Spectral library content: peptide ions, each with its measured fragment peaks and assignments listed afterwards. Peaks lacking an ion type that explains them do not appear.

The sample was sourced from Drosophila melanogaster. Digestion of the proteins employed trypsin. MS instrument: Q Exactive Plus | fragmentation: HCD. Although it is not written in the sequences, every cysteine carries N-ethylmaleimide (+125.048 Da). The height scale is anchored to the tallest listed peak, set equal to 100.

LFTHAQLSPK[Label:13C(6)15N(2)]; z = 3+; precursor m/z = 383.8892
84.045 5 immonium Q-NH3
86.097 100 immonium L/I
101.071 2 immonium Q
110.072 9 immonium H
120.081 35 immonium F
137.117 12 y1-H2O
155.127 9 y1
173.129 7 int(LS-CO)
201.124 3 int(LS)
209.104 2 int(HA)
221.129 4 int(FT-CO)
233.165 12 a2
239.114 7 int(TH)
249.123 2 int(FT)
252.180 18 y2
339.212 3 y3
386.182 3 int(FTH)
394.729 27 y7 2+
436.248 2 y8-H2O 2+
445.253 22 y8 2+
452.297 2 y4
457.220 2 int(FTHA)
509.782 5 y9-H2O 2+
518.788 23 y9 2+
580.355 4 y5
651.393 14 y6
788.451 7 y7
Certainty: 99%

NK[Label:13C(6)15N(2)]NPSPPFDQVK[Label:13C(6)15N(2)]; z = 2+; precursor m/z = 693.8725
155.129 8 y1
233.152 8 b2-H2O
234.136 23 b2-NH3
251.162 49 b2
347.192 12 b3-H2O
348.176 13 b3-NH3
365.203 57 b3
382.254 5 y3
511.775 4 y9 2+
549.287 5 b5
636.847 9 y11 2+
684.869 5 parent-H2O 2+
685.358 15 parent-NH3 2+
741.404 5 y6
838.456 39 y7
925.487 10 y8
1004.531 4 y9-H2O
1022.540 100 y9
1119.560 3 y10-NH3
1136.584 36 y10
Certainty: 99%

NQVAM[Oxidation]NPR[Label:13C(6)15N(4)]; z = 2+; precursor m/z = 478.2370
70.066 11 immonium P
72.082 20 immonium V
84.045 15 immonium Q-NH3
87.056 34 a1
101.072 16 immonium Q
185.128 9 y1
215.114 6 a2
226.083 50 b2-NH3
243.109 100 b2
282.180 18 y2
342.177 23 b3
396.224 15 y3
421.213 10 y7 2+
543.259 17 y4
550.299 31 y5-CH4SO
614.296 91 y5
649.366 38 y6-CH4SO
713.365 82 y6
Certainty: 99%

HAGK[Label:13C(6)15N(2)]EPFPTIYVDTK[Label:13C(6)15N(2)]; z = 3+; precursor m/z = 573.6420
120.081 23 immonium F
136.076 43 immonium Y
137.117 45 y1-H2O
155.127 29 y1
209.103 37 b2
256.175 100 y2
314.668 27 b6 2+
388.203 64 b7 2+
472.763 36 y8 2+
513.267 16 b5-H2O
531.277 16 b5
567.639 20 parent-H2O 3+
633.333 27 y5
689.347 18 int(PTIYVD)
732.375 25 b13 2+
746.419 27 y6
775.398 32 b7
847.465 26 y7
944.519 83 y8
Certainty: 99%

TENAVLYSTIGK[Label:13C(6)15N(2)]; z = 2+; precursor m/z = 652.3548
102.056 25 immonium E
136.076 54 immonium Y
137.117 38 y1-H2O
143.118 12 int(AV-CO)
155.127 19 y1
158.093 12 int(NA-CO)
171.113 16 int(AV)
186.088 19 int(NA)
197.129 17 int(TI-H2O)
203.103 78 a2
212.149 24 y2
213.087 21 b2-H2O
215.139 34 int(TI)
231.098 100 b2
285.156 12 int(NAV)
345.141 35 b3
416.178 43 b4
513.313 26 y5
515.247 12 b5
676.380 46 y6
789.461 97 y7
888.529 54 y8
959.567 26 y9
1073.609 62 y10
Certainty: 99%